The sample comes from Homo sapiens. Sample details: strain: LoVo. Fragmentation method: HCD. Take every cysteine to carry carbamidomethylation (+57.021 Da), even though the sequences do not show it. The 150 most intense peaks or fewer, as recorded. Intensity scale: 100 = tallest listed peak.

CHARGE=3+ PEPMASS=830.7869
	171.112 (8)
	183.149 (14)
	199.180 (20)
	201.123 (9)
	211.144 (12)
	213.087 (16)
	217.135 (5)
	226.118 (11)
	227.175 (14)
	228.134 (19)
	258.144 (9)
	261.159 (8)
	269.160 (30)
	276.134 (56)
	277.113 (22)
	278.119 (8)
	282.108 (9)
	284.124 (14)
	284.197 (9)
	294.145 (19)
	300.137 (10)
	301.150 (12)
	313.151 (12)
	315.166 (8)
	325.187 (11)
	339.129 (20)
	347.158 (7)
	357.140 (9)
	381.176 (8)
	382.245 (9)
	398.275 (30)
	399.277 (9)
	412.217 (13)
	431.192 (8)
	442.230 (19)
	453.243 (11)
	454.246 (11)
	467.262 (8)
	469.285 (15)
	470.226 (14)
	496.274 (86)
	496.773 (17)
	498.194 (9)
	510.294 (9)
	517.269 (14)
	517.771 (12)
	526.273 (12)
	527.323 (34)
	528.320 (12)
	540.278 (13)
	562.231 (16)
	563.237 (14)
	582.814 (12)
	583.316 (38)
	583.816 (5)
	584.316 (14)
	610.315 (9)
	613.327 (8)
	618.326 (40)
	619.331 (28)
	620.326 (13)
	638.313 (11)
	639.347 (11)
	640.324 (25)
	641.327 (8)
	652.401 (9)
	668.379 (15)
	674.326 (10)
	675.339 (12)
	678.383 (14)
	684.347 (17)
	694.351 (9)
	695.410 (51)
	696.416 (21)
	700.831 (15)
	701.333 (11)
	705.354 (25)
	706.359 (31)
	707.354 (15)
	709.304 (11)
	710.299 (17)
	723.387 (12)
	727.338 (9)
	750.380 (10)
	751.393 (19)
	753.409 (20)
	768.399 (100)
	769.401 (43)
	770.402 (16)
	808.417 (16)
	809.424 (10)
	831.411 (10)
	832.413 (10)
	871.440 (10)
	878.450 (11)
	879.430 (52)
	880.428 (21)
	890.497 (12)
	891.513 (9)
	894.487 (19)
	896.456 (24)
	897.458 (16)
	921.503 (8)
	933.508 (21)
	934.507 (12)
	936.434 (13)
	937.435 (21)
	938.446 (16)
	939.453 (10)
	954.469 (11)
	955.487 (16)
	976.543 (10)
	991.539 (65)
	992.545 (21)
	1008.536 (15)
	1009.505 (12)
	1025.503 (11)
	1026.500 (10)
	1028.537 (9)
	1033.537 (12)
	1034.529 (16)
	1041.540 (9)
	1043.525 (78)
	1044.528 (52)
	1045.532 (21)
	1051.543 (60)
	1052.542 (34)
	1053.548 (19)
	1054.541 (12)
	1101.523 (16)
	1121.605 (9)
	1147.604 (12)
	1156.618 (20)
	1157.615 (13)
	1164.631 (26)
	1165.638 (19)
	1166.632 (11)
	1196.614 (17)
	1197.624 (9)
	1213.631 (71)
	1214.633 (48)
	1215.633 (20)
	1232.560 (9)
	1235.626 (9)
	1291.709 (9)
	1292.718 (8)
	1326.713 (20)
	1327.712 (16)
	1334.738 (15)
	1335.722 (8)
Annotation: y2 (269.160); y3 (382.245); y5 (583.316); y7 (768.399); y8 (896.456); y9 (1043.525); y10 (1156.618); y11 (1213.631); y12 (1326.713); b3 (398.275); b4 (527.323); b6 (695.410); b8++ (454.246); b10 (1051.543); b10++ (526.273); b11 (1164.631); b11++ (582.814); b12++ (639.347); b13 (1334.738); b17++ (890.497); y6-NH3 (694.351); y7-H2O (750.380); y8-H2O (878.450); y8-NH3 (879.430); y9-H2O (1025.503); y11-NH3 (1196.614); b4-NH3 (510.294); b6-NH3 (678.383); b10-H2O (1033.537); b10-NH3 (1034.529); b10-H2O++ (517.269); b11-NH3 (1147.604); int. GL (171.112); int. LL-CO (199.180); int. SL (201.123); int. PD (213.087); int. LL (227.175); int. KE (258.144); int. LF (261.159); int. FQ (276.134); int. APD (284.124); int. GLL (284.197); int. NSL (315.166); int. PDSG (357.140); int. PAPD (381.176); int. PDSGL (470.226); b3 isotope (399.277); b10-H2O++ isotope (517.771); y5 isotope (584.316); b6 isotope (696.416); y7 isotope (769.401); y7 2nd isotope (770.402); y8-NH3 isotope (880.428); y8 isotope (897.458); y9-H2O isotope (1026.500); y9 isotope (1044.528); y9 2nd isotope (1045.532); b10 isotope (1052.542); b10 2nd isotope (1053.548); y10 isotope (1157.615); b11 isotope (1165.638); b11 2nd isotope (1166.632); y11-NH3 isotope (1197.624); y11 isotope (1214.633); y11 2nd isotope (1215.633); y12 isotope (1327.712)
Rank 1: (carb)-LIKEPAPDSGLLGLFQGQNSLLH
Confidence in the match: 0.99
Modifications: carbamylation on the N-terminus | Molecular formula: C112H180N30O34 | Monoisotopic mass: 2489.3278 Da | Share of listed intensity explained: 54% | Backbone bonds with an ion: 15 of 22 | Protein match: Isochorismatase domain-containing protein 2 (ISOC2, Q96AB3) | Taxon: Homo sapiens